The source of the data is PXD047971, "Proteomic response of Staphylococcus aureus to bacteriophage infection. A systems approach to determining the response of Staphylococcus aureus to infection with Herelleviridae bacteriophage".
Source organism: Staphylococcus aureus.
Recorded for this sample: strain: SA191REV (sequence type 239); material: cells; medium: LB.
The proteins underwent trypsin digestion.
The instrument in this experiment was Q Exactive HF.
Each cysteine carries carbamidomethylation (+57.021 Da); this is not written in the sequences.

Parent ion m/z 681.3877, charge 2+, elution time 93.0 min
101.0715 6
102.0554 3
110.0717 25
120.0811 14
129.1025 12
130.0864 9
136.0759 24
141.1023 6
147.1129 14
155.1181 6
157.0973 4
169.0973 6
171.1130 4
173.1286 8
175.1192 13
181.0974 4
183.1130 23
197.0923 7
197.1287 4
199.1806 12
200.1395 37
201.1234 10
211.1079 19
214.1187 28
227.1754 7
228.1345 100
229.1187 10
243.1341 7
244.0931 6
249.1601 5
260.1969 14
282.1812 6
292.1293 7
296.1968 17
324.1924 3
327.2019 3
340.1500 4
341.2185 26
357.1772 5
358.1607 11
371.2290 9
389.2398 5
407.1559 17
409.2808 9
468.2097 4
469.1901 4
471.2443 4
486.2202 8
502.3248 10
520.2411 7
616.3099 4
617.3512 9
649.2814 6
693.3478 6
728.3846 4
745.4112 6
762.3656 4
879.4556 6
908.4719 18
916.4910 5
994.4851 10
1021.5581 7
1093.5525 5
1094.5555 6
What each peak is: 147.1129 [y1 +K], 260.1969 [y2 +I], 389.2398 [y3 +E], 502.3248 [y4 +L], 617.3512 [y5 +D], 908.4719 [y7 +YQ], 1021.5581 [y8 +L], 228.1345 [b2 +LN], 341.2185 [b3 +L], 129.1025 [y1-H2O], 130.0864 [y1-NH3], 371.2290 [y3-H2O], 211.1079 [b2-NH3], 324.1924 [b3-NH3], 200.1395 [a2], 199.1806 [internal LL-CO], 201.1234 [internal DL-CO], 227.1754 [internal LL], 229.1187 [internal DL], 243.1341 [internal LE], 244.0931 [internal QD], 292.1293 [internal YQ], 340.1500 [internal DLE-H2O], 357.1772 [internal QDL], 358.1607 [internal DLE], 407.1559 [internal YQD], 471.2443 [internal DLEI], 486.2202 [internal QDLE], 520.2411 [internal LYQD], 101.0715 [imm Q], 102.0554 [imm E], 136.0759 [imm Y]
Proposed peptide: LNLLYQDLEIK
Confidence in the match: very high
Modifications: none; Molecular formula: C63H104N14O19; Explained intensity: 63%; Bonds covered: 8 of 10